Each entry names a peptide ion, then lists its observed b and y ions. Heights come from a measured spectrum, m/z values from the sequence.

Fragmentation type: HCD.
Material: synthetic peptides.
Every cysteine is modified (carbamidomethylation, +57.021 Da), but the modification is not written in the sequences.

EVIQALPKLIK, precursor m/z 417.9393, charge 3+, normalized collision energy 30
147.113=34 (y1) | 229.118=10 (b2) | 260.197=11 (y2) | 299.718=43 (y5++) |
356.260=10 (y6++) | 373.281=11 (y3) | 391.779=13 (y7++) | 455.808=21 (y8++) |
501.376=8 (y4) | 512.350=13 (y9++) | 541.298=1 (b5) | 598.429=100 (y5) |
711.513=18 (y6) | 782.550=51 (y7) | 910.608=7 (y8)

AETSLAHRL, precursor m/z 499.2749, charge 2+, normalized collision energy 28
201.087=66 (b2) | 248.653=2 (y4++) | 288.203=13 (y2) | 302.135=16 (b3) |
305.195=10 (y5++) | 348.711=18 (y6++) | 389.167=5 (b4) | 399.235=81 (y7++) |
425.262=39 (y3) | 433.728=15 (b8++) | 463.756=19 (y8++) | 496.299=94 (y4) |
502.251=4 (b5) | 573.288=2 (b6) | 609.383=46 (y5) | 696.415=72 (y6) |
710.347=3 (b7) | 797.463=100 (y7) | 926.505=3 (y8)

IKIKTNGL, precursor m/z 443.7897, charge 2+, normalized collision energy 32
132.102=12 (y1) | 189.123=11 (y2) | 242.186=29 (b2) | 303.166=3 (y3) |
355.270=6 (b3) | 378.242=4 (b7++) | 387.248=37 (y7++) | 404.214=12 (y4) |
483.365=2 (b4) | 532.309=40 (y5) | 645.393=100 (y6) | 698.456=2 (b6) |
755.477=8 (b7) | 773.488=43 (y7)

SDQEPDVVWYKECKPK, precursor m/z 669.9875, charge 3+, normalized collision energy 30
147.113=6 (y1) | 203.066=17 (b2) | 244.166=16 (y2) | 331.125=13 (b3) |
460.167=7 (b4) | 476.750=1 (y7++) | 532.291=5 (y4) | 569.789=9 (y8++) |
619.324=8 (y9++) | 661.334=10 (y5) | 668.858=10 (y10++) | 726.371=9 (y11++) |
774.898=100 (y12++) | 789.429=7 (y6) | 839.419=17 (y13++) | 903.448=7 (y14++) |
952.492=12 (y7) | 1138.571=14 (y8) | 1237.640=6 (y9)

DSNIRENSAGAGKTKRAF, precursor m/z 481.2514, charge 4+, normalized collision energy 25
203.066=13 (b2) | 293.651=2 (b5++) | 312.519=2 (y9+++) | 317.109=4 (b3) |
336.198=2 (y10+++) | 365.209=2 (y11+++) | 404.245=2 (y7++) | 415.194=2 (b7++) |
430.193=1 (b4) | 439.764=3 (y8++) | 458.710=5 (b8++) | 468.275=51 (y9++) |
498.271=34 (y14+++) | 503.793=23 (y10++) | 535.966=37 (y15+++) | 547.309=13 (y11++) |
562.627=3 (b16+++) | 573.980=100 (y16+++) | 586.294=1 (b5) | 602.990=12 (y17+++) |
604.331=3 (y12++) | 622.367=2 (y5) | 668.852=3 (y13++) | 829.380=1 (b7) |
916.412=1 (b8)

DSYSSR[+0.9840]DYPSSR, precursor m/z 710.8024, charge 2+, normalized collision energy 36
175.119=10 (y1) | 203.066=13 (b2) | 262.151=5 (y2) | 349.183=9 (y3) |
366.130=7 (b3) | 446.236=97 (y4) | 453.162=5 (b4) | 609.299=100 (y5) |
724.326=53 (y6) | 881.411=6 (y7) | 968.443=12 (y8) | 1055.475=13 (y9)

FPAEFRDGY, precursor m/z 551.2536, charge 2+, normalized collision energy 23
182.081=2 (y1) | 239.103=1 (y2) | 245.128=13 (b2) | 316.166=4 (b3) |
429.193=3 (y7++) | 432.206=2 (b7++) | 445.208=5 (b4) | 460.717=2 (b8++) |
477.719=100 (y8++) | 510.231=2 (y4) | 657.299=10 (y5) | 786.342=10 (y6) |
857.379=33 (y7) | 954.432=9 (y8)